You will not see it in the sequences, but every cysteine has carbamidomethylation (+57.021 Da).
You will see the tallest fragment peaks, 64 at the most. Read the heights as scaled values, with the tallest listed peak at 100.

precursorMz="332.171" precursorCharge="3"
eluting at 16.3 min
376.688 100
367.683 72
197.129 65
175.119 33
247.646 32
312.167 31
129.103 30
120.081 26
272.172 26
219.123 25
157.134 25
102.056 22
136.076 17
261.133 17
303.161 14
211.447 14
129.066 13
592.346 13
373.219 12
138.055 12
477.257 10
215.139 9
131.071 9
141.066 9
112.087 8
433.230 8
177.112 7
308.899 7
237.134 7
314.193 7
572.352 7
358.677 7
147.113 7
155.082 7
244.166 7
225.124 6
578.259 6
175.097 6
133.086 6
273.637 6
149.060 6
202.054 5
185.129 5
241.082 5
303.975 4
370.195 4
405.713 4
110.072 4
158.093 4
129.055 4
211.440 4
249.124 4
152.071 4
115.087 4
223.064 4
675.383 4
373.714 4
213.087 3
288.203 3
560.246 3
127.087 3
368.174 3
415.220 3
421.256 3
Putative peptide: ELEEYRR
Reliability: 99%
PTMs: none
Formula: C42H67N13O15
Calculated monoisotopic mass: 993.4880 Da
Explained intensity: 46%
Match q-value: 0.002
Protein match: Alpha-adducin (Add1, Q9QYC0)
Organism: Mus musculus
Observed mass: 993.491 Da
Annotation: a1+ at 102.056; immonium R-NH3 at 112.087; immonium Y at 136.076; y1-NH3+ at 158.093; y1+ at 175.119; a2+ at 215.139; b2-H2O+ at 225.124; y3++ at 247.646; y4-H2O++ at 303.161; y4++ at 312.167; y2-NH3+ at 314.193; y5-H2O++ at 367.683; y5-NH3++ at 368.174; y5++ at 376.688; y6++ at 433.230; y3-NH3+ at 477.257; EEYR internal at 578.259

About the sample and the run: Taxonomy: Mus musculus. The digesting enzyme was trypsin. Fragmentation technique: HCD.